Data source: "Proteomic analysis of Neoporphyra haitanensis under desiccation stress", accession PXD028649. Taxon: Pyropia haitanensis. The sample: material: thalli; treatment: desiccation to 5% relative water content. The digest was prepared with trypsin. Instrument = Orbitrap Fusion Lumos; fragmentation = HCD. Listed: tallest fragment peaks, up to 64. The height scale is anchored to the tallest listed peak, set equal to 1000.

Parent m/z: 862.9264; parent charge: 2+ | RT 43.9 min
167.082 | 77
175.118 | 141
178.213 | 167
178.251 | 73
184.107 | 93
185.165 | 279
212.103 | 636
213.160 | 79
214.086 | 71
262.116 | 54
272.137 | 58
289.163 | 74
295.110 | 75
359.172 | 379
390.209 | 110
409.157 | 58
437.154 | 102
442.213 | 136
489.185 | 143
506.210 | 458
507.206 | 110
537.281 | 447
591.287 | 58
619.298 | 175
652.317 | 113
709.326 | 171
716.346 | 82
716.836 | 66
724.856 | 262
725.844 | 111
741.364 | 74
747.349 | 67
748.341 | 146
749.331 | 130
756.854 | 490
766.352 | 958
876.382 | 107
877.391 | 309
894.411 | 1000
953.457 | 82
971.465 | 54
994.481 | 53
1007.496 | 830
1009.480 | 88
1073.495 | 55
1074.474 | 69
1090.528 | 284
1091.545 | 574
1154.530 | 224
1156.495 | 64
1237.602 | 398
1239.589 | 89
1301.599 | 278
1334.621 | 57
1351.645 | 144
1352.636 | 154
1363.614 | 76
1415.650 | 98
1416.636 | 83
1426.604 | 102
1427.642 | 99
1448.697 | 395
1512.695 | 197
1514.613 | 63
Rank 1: VIPNFM[Oxidation]IQGGDFTNR
Conf.: 99%
Modified residues: oxidation on M6
Molecular formula: C76H117N21O23S
Precursor mass error: +1.8 ppm
Intensity explained: 73%
Bonds covered: 12 of 14
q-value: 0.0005
Source protein: Uncharacterized protein (I4F81_004233, A0ACC3BUU5)
Observed mass: 1723.838 Da
Order not fixed by the main ion series: V1-I2, G10-D11
Identified fragments:
175.118 → y1
184.107 → PN-CO internal
185.165 → a2
212.103 → PN internal
213.160 → b2
272.137 → y2-NH3
289.163 → y2
295.110 → FM[Oxidation] internal
359.172 → PNF internal
390.209 → y3
409.157 → NFM[Oxidation] internal
506.210 → PNFM[Oxidation] internal
537.281 → y4
709.326 → y6
724.856 → y13-CH4SO++
747.349 → PNFM[Oxidation]IQ internal
748.341 → y7-H2O
749.331 → y7-NH3
756.854 → y13++
766.352 → y7
877.391 → y8-NH3
894.411 → y8
1007.496 → y9
1090.528 → y10-CH4SO
1154.530 → y10
1237.602 → y11-CH4SO
1301.599 → y11
1351.645 → y12-CH4SO
1415.650 → y12
1448.697 → y13-CH4SO
1512.695 → y13